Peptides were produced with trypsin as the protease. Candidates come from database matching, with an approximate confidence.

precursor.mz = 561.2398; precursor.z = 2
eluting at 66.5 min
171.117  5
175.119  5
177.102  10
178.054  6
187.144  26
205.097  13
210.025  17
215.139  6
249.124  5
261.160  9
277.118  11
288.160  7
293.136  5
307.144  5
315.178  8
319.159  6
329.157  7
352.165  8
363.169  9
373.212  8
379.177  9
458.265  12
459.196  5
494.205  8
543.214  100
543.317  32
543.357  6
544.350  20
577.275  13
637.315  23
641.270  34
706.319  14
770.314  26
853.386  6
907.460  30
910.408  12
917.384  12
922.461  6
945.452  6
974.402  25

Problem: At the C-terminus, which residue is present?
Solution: Arginine, symbol R.

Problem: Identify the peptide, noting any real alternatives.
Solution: FGFEFDGM(+15.99)R 0.99

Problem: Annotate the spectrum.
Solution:
ion	m/z
y1	175.119
y3	379.177
y4	494.205
y5	641.270
y6	770.314
y7	917.384
y7++	459.196
y8	974.402
b2	205.097
b3	352.165
y3-CH4SO	315.178
y5-CH4SO	577.275
y6-CH4SO	706.319
y7-CH4SO	853.386
y8-CH4SO	910.408
a2	177.102